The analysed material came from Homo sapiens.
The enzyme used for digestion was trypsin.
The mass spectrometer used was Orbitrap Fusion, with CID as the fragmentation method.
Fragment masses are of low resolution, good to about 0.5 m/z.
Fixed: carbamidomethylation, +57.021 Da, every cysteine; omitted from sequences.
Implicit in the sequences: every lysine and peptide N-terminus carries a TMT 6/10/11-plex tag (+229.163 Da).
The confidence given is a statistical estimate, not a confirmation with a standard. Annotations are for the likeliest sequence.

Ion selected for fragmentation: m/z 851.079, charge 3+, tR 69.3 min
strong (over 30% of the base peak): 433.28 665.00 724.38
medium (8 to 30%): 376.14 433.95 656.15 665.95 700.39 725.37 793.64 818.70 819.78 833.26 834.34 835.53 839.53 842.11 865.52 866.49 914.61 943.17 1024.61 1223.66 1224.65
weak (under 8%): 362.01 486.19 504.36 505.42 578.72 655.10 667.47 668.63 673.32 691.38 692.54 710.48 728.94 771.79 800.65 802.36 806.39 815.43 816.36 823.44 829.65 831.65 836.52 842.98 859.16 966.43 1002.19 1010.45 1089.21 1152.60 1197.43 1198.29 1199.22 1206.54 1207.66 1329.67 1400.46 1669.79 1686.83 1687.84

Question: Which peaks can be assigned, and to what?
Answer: 504.36 is y2, 667.47 is y3, 724.38 is y4, 966.43 is y6, 1152.60 is y8, 1223.66 is y9, 1686.83 is y13, 865.52 is b5, 433.28 is b5^2+, 665.00 is b9^2+, 700.39 is b10^2+, 728.94 is b11^2+, 793.64 is b12^2+, 914.61 is b14^2+, 943.17 is b15^2+, 1024.61 is b16^2+, 1669.79 is y13-NH3, 691.38 is b10-H2O^2+, 376.14 is y1 or b4^2+, 835.53 is y5-NH3 or y13-NH3^2+, 725.37 is y4 isotope, 866.49 is b5 isotope, 1224.65 is y9 isotope, 1687.84 is y13 isotope

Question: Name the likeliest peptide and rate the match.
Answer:
  RSNYDQYGDAGENQGYQK [very high]

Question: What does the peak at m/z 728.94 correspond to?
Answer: Identity of m/z 728.94: b11^2+ - the first 11 residues (RSNYDQYGDAG), charge 2+.

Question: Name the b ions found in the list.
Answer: b5, b9, b10, b11, b12, b14, b15 and b16.

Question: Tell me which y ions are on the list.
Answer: y2, y3, y4, y6, y8, y9 and y13.

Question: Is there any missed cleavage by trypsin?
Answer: The peptide has 1, after R1.